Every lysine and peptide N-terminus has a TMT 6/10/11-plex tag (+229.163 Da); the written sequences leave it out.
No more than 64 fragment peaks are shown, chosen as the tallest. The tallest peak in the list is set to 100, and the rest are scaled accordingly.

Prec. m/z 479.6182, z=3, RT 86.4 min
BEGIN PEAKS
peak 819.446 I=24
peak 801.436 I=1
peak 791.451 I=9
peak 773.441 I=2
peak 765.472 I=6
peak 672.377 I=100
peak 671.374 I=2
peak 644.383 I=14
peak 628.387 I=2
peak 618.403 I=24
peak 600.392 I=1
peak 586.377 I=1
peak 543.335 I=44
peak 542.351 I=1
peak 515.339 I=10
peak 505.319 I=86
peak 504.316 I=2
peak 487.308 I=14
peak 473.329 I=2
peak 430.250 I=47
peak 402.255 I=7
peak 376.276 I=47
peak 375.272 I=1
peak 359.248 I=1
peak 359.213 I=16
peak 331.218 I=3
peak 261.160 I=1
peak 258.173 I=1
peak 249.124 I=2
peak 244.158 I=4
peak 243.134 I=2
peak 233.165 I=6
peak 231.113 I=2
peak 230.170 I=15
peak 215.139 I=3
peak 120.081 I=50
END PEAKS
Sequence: EAIEFLEK
Estimated probability: 0.75
Next best: EALEFIEK - 0.20
Leucine and isoleucine cannot be told apart here.
Precursor neutral mass: 1435.833 Da
Peak labels under the best match: 376.276 = y1 +K, 505.319 = y2 +E, 618.403 = y3 +L, 765.472 = y4 +F, 359.213 = b1 +E, 430.250 = b2 +A, 543.335 = b3 +I, 672.377 = b4 +E, 819.446 = b5 +F, 359.248 = y1-17, 487.308 = y2-18, 244.158 = y2-18^2, 600.392 = y3-18, 801.436 = b5-18, 331.218 = a1, 402.255 = a2, 515.339 = a3, 644.383 = a4, 791.451 = a5, 215.139 = int IE-28, 233.165 = int FL-28, 243.134 = int IE, 261.160 = int FL, 120.081 = F immonium, 230.170 = whole tag

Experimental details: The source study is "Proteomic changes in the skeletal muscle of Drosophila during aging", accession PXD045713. Sample origin: Drosophila melanogaster. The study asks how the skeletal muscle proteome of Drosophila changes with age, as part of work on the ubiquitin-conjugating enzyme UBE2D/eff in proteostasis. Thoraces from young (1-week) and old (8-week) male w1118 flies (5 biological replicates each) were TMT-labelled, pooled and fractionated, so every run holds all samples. Recorded for this sample: run type: fraction series; strain: w1118; material: thorax (skeletal muscle), male; mixed conditions: age 1 week and 8 weeks; fraction: 13. The protein sample was treated with trypsin for digestion. Measured on Orbitrap Fusion (HCD).